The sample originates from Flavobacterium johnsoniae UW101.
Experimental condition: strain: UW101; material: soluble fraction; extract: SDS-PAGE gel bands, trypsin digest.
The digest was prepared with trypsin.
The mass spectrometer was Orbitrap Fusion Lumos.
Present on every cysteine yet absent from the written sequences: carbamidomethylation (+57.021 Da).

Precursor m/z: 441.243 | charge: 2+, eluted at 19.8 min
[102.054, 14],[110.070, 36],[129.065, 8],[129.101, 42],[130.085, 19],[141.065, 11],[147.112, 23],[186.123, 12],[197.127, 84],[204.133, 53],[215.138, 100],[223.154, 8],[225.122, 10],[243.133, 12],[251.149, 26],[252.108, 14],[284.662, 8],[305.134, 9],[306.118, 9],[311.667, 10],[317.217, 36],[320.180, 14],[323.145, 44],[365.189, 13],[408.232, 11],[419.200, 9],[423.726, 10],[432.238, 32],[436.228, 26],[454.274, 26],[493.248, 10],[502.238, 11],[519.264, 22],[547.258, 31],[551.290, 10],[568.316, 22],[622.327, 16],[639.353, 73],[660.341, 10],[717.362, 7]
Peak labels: 147.11 -> y1 | 204.13 -> y2 | 317.22 -> y3 | 454.27 -> y4 | 568.32 -> y5 | 284.66 -> y5++ | 639.35 -> y6 | 320.18 -> y6++ | 243.13 -> b2 | 129.10 -> y1-H2O | 130.09 -> y1-NH3 | 186.12 -> y2-H2O | 551.29 -> y5-NH3 | 622.33 -> y6-NH3 | 311.67 -> y6-NH3++ | 225.12 -> b2-H2O | 547.26 -> b5-H2O | 660.34 -> b6-H2O | 717.36 -> b7-H2O | 102.05 -> a1 | 215.14 -> a2 | 432.24 -> p-H2O++ | 223.15 -> HL-CO internal | 251.15 -> HL internal | 252.11 -> NH internal | 323.15 -> ANH internal | 365.19 -> NHL internal | 436.23 -> LANH internal | 110.07 -> imm(H)
Proposed peptide: ELANHLGK [confident]
Modifications: none | Calculated monoisotopic mass: 880.4767 Da | Cleavages seen: 6 of 7 | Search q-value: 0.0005 | Neutral mass: 880.471 Da | Order not shown by the fragments: E1-L2